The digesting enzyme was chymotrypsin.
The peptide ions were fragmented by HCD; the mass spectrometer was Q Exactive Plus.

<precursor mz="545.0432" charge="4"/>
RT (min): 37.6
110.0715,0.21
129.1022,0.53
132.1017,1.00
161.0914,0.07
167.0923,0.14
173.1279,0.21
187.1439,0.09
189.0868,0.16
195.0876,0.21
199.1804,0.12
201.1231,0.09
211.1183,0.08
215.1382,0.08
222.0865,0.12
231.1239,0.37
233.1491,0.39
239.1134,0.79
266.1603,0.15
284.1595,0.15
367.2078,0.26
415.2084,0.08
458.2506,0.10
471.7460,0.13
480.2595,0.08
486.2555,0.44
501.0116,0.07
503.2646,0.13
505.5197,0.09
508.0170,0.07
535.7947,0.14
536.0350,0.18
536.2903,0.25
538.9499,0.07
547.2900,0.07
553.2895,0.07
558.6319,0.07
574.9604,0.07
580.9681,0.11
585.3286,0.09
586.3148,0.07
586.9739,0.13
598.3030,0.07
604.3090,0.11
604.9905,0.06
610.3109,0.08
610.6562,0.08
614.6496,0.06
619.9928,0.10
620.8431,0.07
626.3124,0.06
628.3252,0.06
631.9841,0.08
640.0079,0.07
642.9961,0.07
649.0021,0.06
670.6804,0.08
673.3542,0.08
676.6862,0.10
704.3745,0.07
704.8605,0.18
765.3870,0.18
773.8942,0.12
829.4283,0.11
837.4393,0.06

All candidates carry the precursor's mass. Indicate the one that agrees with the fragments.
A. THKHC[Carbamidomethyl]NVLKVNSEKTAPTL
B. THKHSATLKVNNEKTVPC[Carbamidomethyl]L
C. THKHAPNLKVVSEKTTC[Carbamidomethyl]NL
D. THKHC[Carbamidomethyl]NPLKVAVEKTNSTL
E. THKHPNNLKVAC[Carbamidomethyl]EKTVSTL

Answer: E (THKHPNNLKVAC[Carbamidomethyl]EKTVSTL).

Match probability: 0.99
Ions assigned:
m/z 132.1017: y1+
m/z 239.1134: b2+
m/z 486.2555: b4-H2O+
m/z 233.1491: y2+
m/z 367.2078: b3+
m/z 173.1279: int TV-CO
m/z 110.0715: immonium H
m/z 765.3870: b13++
m/z 189.0868: int ST
m/z 266.1603: int HK
m/z 535.7947: b9++
m/z 471.7460: b8++
m/z 586.9739: b15+++
m/z 604.3090: y16+++
m/z 829.4283: b14++
m/z 619.9928: b16+++
m/z 201.1231: int TV
m/z 585.3286: b10++
m/z 215.1382: y2-H2O+
m/z 415.2084: b7++
m/z 211.1183: a2+
m/z 161.0914: int ST-CO
m/z 620.8431: b11++
m/z 553.2895: b14+++
m/z 558.6319: y15+++
m/z 837.4393: y15++
m/z 649.0021: b17+++